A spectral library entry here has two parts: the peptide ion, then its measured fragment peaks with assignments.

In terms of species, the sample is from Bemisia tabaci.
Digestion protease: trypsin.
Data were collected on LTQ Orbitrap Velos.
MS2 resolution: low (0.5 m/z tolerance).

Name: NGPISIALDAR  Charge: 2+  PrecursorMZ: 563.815
221.13 3
246.21 14 y2
251.20 5 b3-H2O
337.47 8
354.43 7
361.47 21 y3
365.58 4
382.49 8
406.45 5
424.50 3
434.38 9
439.06 8
451.37 6 b5-H2O
452.37 13 b5-NH3
469.27 11 b5
474.36 32 y4
475.39 5 y4 13C
478.45 86 y9^2
486.26 8
506.88 20 y10^2
518.12 4
519.25 16
520.32 4
529.08 4
536.32 3
539.57 4
545.32 77 y5
546.31 39
547.29 21
548.39 12
551.56 4
553.97 20
554.87 100 parent-H2O^2
582.27 6 b6
601.43 5
615.38 4
616.04 3
618.31 7
633.15 3
635.17 6
636.31 15 b7-NH3
637.18 4 b7-NH3 13C
639.30 7
653.43 6 b7
658.39 41 y6
659.39 7 y6 13C
729.40 4
730.35 4
731.37 5
745.36 61 y7
746.36 13 y7 13C
748.51 4 b8-H2O
749.41 12 b8-NH3
761.42 5
766.41 5 b8
858.43 4 y8
863.41 3 b9-H2O
876.41 30
877.40 14
881.43 12 b9
882.47 3 b9 13C
955.41 7
989.41 5
990.39 4
Assignment confidence: 99%